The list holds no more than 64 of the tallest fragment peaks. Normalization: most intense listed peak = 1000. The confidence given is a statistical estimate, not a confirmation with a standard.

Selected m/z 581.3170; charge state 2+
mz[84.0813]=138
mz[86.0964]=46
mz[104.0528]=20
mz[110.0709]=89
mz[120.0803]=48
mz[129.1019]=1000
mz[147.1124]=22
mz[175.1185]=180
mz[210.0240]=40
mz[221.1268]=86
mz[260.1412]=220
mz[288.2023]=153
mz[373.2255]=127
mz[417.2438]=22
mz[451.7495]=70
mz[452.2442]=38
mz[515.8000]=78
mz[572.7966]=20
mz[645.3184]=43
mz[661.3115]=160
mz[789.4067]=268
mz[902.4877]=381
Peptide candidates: {"MKIKEDELR": "uncertain", "MKLKEDELR": "uncertain"}
Annotation (top candidate): {"84.0813": "immonium K-NH3", "86.0964": "immonium L/I", "104.0528": "immonium M", "175.1185": "y1", "260.1412": "b2", "288.2023": "y2", "373.2255": "b3", "417.2438": "y3", "451.7495": "y7++", "515.8000": "y8++", "572.7966": "precursor-NH3++", "661.3115": "y5", "789.4067": "y6", "902.4877": "y7"}

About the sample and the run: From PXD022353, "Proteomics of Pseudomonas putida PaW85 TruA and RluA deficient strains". Derived from Pseudomonas putida KT2440. Recorded for this sample: strain: PaW85 (KT2440 isogenic); material: whole cells; genotype: rluA deletion; medium: M9 glucose + casamino acids; time: mid-log phase. Digestion of the proteins employed trypsin. Measured on LTQ Orbitrap XL.